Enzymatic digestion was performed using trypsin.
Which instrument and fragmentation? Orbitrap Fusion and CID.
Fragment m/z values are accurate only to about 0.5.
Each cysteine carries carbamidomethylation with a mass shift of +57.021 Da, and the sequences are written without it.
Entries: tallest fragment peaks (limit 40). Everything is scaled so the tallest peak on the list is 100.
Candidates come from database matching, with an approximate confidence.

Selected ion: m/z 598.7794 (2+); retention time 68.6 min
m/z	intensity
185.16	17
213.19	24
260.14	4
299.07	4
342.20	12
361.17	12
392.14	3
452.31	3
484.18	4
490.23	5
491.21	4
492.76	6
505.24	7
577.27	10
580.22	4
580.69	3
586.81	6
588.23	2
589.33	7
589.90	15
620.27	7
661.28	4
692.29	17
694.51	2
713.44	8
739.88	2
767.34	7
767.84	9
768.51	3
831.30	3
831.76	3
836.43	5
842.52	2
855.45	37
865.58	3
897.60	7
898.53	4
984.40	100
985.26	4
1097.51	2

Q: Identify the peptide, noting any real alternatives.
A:
  VIEYDSEWR (confidence 0.99)

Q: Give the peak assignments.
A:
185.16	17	a2
213.19	24	b2
260.14	4	unassigned
299.07	4	unassigned
342.20	12	b3
361.17	12	y2
392.14	3	unassigned
452.31	3	unassigned
484.18	4	unassigned
490.23	5	y3
491.21	4	unassigned
492.76	6	y7^2
505.24	7	b4
577.27	10	y4
580.22	4	unassigned
580.69	3	unassigned
586.81	6	unassigned
588.23	2	unassigned
589.33	7	unassigned
589.90	15	parent-18^2
620.27	7	b5
661.28	4	unassigned
692.29	17	y5
694.51	2	unassigned
713.44	8	unassigned
739.88	2	unassigned
767.34	7	unassigned
767.84	9	unassigned
768.51	3	unassigned
831.30	3	unassigned
831.76	3	unassigned
836.43	5	b7
842.52	2	unassigned
855.45	37	y6
865.58	3	unassigned
897.60	7	unassigned
898.53	4	unassigned
984.40	100	y7
985.26	4	y7+i
1097.51	2	y8

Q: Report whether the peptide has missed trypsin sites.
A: Missed sites: 0.